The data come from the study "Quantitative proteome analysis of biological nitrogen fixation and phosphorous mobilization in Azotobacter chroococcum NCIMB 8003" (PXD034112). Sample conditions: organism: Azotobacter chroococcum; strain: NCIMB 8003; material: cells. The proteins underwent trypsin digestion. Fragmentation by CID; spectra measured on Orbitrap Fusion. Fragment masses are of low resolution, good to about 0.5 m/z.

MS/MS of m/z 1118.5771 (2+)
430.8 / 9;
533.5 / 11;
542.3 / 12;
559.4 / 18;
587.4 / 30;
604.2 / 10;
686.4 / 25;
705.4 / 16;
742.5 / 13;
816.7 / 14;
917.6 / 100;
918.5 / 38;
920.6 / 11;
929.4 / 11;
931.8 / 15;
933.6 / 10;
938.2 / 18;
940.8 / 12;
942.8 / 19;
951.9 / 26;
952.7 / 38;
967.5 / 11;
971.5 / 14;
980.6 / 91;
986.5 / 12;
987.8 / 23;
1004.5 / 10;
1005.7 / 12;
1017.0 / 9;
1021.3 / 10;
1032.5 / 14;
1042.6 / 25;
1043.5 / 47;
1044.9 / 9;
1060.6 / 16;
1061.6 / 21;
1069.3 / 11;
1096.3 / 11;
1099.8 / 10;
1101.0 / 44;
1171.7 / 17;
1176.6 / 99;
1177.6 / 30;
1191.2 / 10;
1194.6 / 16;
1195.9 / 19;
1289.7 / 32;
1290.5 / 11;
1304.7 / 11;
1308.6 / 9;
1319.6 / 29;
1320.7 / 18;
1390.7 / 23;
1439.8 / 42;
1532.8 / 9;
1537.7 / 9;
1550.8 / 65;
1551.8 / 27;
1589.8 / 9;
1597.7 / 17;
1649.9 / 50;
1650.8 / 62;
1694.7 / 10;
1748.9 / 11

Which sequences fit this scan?
IYGPGVVC[+57.0215]TIGSDPDTAATLTK, 0.99

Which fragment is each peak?
- 533.5: y5
- 705.4: y7
- 917.6: y9
- 1032.5: y10
- 1176.6: y12
- 1289.7: y13
- 1390.7: y14
- 1550.8: y15
- 1649.9: y16
- 1748.9: y17
- 951.9: y19^2
- 980.6: y20^2
- 587.4: b6
- 686.4: b7
- 1060.6: b10
- 1319.6: b13
- 1532.8: y15-18
- 929.4: b9-18
- 1042.6: b10-18
- 559.4: a6
- 918.5: y9 isotope
- 1177.6: y12 isotope
- 1290.5: y13 isotope
- 1320.7: b13 isotope
- 1551.8: y15 isotope
- 1650.8: y16 isotope

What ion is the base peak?
That's y9 at m/z 917.6, in other words the last 9 residues (PDTAATLTK), charge 1+.